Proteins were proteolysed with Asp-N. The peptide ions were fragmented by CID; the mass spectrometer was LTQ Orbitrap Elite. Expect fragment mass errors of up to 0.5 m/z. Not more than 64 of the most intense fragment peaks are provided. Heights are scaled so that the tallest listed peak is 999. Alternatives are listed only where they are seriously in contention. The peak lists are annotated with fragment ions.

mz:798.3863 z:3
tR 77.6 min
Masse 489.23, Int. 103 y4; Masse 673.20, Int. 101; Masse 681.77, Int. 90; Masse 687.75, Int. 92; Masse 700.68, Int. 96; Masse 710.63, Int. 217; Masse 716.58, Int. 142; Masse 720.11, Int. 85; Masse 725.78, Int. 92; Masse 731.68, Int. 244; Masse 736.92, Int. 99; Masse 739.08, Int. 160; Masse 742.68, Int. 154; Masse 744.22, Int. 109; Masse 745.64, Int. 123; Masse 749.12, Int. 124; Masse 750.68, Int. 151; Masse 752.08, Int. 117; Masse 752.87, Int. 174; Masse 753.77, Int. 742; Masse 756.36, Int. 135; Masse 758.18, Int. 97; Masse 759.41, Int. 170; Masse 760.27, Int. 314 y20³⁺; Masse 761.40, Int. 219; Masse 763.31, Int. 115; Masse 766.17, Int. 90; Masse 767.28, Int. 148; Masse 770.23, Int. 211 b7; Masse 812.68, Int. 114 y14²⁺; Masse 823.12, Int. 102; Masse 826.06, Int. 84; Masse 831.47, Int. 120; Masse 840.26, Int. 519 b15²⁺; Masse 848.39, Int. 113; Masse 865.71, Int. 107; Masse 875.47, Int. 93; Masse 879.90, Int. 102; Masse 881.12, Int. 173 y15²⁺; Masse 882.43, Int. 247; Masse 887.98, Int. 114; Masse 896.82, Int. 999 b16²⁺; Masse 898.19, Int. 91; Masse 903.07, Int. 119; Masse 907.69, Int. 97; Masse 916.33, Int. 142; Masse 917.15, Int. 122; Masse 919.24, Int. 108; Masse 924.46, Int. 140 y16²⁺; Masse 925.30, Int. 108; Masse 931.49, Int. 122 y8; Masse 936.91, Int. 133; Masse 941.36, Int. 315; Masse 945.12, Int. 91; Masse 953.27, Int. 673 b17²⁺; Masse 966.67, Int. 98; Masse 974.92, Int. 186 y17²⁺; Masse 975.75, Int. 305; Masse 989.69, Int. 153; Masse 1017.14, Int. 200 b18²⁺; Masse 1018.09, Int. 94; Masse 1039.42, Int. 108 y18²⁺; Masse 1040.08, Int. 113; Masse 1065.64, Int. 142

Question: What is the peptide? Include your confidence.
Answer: DSLETSHAFSRAC(+57.02)SEIIKNEV (firm)

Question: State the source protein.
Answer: Tripeptidyl-peptidase 2 homolog (tpp2, Q9UT05), residues 308 to 328.

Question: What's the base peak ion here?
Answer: The peak at m/z 896.82 is b16²⁺: the first 16 residues (DSLETSHAFSRACSEI), charge 2+.

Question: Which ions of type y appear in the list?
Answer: y4, y8, y14, y15, y16, y17, y18 and y20.